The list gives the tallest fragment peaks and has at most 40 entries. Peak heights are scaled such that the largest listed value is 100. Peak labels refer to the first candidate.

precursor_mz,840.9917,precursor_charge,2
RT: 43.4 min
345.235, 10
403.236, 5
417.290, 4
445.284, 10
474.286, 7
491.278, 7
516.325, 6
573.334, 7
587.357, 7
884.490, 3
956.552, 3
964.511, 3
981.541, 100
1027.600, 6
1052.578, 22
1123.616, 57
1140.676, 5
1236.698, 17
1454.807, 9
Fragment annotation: 573.334 is y5+, 884.490 is y8+ +PVD, 981.541 is y9+ +P, 491.278 is y9++, 1052.578 is y10+ +A, 1123.616 is y11+ +A, 1236.698 is y12+ +I, 1454.807 is y14+ +AF, 445.284 is b4+, 964.511 is y9-NH3+, 417.290 is a4+, 403.236 is int. AFIA
Assignment: IIAFIAAPPVDIDGIR
Conf.: fairly high
Mods: none
Molecular formula: C79H129N19O21
Share of listed intensity explained: 85%
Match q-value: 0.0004
Species: Arabidopsis thaliana
Measured neutral mass: 1679.969 Da
Order not shown by the fragments: A3-F4, P9-D11, I12-R16

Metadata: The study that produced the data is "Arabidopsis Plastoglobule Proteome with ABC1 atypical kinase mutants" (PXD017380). Organism(s): Arabidopsis thaliana. Conditions of this sample: strain: Col-0; time: 2.5 weeks growth; medium: soil, 16 hour photoperiod. Cleavage enzyme: trypsin. Measured on Q Exactive.